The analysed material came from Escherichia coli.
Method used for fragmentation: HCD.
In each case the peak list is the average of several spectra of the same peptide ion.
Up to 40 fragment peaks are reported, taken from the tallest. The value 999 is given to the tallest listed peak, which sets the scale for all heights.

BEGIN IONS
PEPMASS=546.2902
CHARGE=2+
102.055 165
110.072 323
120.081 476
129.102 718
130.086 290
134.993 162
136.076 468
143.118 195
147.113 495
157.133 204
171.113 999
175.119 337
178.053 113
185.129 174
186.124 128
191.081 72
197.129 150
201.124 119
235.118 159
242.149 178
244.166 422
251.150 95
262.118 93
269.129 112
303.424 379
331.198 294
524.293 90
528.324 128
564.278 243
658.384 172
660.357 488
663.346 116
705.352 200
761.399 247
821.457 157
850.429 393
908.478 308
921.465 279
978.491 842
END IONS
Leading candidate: LGAW[Trp->Kynurenin]DTLSPK
Confidence: 99%
Molecular formula: C49H78N12O16
Calculated mass: 1090.5659 Da
Bonds covered: 7 of 9
Source protein: Molybdate-binding protein ModA (modA, P37329)
Residues: 160-169
Taxon: Escherichia coli
Marked peaks: {"y1-H2O": 129.10, "y1-NH3": 130.09, "a2": 143.12, "y1": 147.11, "b2": 171.11, "internal LS": 201.12, "b3": 242.15, "y2": 244.17, "internal AW[Trp->Kynurenin]": 262.12, "y3": 331.20, "y6": 660.36, "y7": 850.43, "y8": 921.47, "y9": 978.49}